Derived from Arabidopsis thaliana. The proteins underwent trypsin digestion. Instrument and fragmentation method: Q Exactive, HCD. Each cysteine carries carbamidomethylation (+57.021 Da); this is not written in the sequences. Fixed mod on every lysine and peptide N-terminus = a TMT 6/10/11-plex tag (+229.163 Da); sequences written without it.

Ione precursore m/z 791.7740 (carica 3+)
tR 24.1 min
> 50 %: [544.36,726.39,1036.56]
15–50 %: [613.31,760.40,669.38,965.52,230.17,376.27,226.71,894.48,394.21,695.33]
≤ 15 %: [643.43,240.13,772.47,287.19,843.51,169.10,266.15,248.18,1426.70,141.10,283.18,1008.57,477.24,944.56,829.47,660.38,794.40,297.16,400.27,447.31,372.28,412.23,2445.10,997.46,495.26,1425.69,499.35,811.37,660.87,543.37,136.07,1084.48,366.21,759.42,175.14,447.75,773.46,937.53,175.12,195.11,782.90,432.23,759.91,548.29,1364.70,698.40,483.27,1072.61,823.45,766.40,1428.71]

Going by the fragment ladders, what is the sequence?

Precursor neutral mass is 2372.300 Da (m/z 791.7740, charge state 3+).

y ladder as read from the C-terminus, with water plus a proton (19.018) as the base:
y1 376.27: +357.25 = K(+229.16)
y2 447.31: +71.04 = A
y3 544.36: +97.05 = P
y4 643.43: +99.07 = V
y5 772.47: +129.04 = E
y6 843.51: +71.04 = A
y7 944.56: +101.05 = T
y8 1072.61: +128.05 = Q
Whole peptide (MH+) minus the last y ion: 1300.70 = residues left unassigned

b ions: N-terminus first, starting mass one proton (1.007):
b1 287.19: +286.18 = G with the terminal +229.16
b? 613.31: +326.12 = maybe Y + Y
b? 726.39: +113.08 = L/I
b? 823.45: +97.06 = P
b? 894.48: +71.03 = A
b? 965.52: +71.04 = A
b? 1036.56: +71.04 = A

From b 1036.56, y 1072.61 and the neutral mass: 265.14 = residues left unassigned

What the steps support is G[326.12]LPAAA[265.14]QTAEVPAK; they leave the rest open. L = Leu or Ile.

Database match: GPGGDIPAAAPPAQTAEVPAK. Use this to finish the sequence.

326.12 Da is PGGD, whose residues add up to 326.123.
265.14 Da is PPA, whose residues add up to 265.143.
The peptide's calculated mass is 2372.311 Da.

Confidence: 0.99
Marked peaks: 141.10 -> int. PA-CO, 169.10 -> int. PA, 195.11 -> int. PP, 230.17 -> intact tag, 240.13 -> int. PAA, 266.15 -> int. APP, 287.19 -> b(1), 297.16 -> int. PAQ, 376.27 -> y(1), 394.21 -> int. PPAQ, 447.31 -> y(2), 495.26 -> int. PPAQT, 544.36 -> y(3), 613.31 -> b(5), 643.43 -> y(4), 660.38 -> y(11)-H2O 2+, 660.87 -> y(11)-NH3 2+, 669.38 -> y(11) 2+, 698.40 -> a(6), 726.39 -> b(6), 772.47 -> y(5), 823.45 -> b(7), 843.51 -> y(6), 894.48 -> b(8), 937.53 -> a(9), 944.56 -> y(7), 965.52 -> b(9), 1008.57 -> a(10), 1036.56 -> b(10), 1072.61 -> y(8)